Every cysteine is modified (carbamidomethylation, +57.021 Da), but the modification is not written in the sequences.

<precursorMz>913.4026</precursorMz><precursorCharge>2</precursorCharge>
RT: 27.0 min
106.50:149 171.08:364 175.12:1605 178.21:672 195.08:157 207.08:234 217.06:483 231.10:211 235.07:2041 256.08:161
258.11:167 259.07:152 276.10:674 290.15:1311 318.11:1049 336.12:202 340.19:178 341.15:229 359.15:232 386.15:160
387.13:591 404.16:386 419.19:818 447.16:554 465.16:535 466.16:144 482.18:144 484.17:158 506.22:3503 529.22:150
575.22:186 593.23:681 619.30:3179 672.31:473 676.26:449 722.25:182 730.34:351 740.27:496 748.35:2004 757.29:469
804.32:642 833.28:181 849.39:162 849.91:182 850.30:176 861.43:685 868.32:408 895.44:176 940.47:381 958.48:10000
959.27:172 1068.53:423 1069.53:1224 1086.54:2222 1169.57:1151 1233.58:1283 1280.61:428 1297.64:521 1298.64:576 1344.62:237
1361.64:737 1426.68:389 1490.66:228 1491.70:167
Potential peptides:
#1 M(ox)STEQM(ox)QPLELSEDR	confident
Modified residues: oxidation on M1 and oxidation on M6
Bond coverage: 13 of 14
Neutral mass: 1824.791 Da
Order not fixed by the main ion series: M1-S2
Fragment ions:
m/z 958.48: y8
m/z 506.22: y4
m/z 619.30: y5
m/z 1086.54: y9
m/z 235.07: b2
m/z 748.35: y6
m/z 175.12: y1
m/z 290.15: y2
m/z 1233.58: y10
m/z 1169.57: y10-CH4SO
m/z 318.11: b3-H2O
m/z 419.19: y3
m/z 1361.64: y11
m/z 861.43: y7
m/z 593.23: b5
m/z 276.10: internal QM(ox)
m/z 804.32: b7-CH4SO
m/z 1298.64: y11-CH4SO isotope
m/z 447.16: b4-H2O
m/z 465.16: b4
m/z 1297.64: y11-CH4SO
m/z 217.06: b2-H2O
m/z 672.31: y11-H2O^2+
m/z 676.26: b6-CH4SO
m/z 1068.53: y9-H2O
m/z 868.32: b7
m/z 1426.68: y12-CH4SO
m/z 404.16: internal QM(ox)Q
m/z 940.47: y8-H2O
m/z 171.08: b2-CH4SO
m/z 730.34: y6-H2O
m/z 1344.62: y11-NH3
m/z 207.08: a2
m/z 359.15: internal TEQ
m/z 341.15: internal TEQ-H2O
m/z 231.10: internal TE
m/z 336.12: b3
m/z 575.22: b5-H2O
m/z 722.25: b6-H2O
m/z 340.19: internal PLE
m/z 850.30: b7-H2O
m/z 258.11: internal EQ
m/z 529.22: b5-CH4SO
m/z 466.16: b4 isotope

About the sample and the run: Sample conditions: run type: standard; material: synthetic tryptic peptide pool. Fragmentation: HCD; instrument: Orbitrap Fusion ETD. Material: synthetic peptides.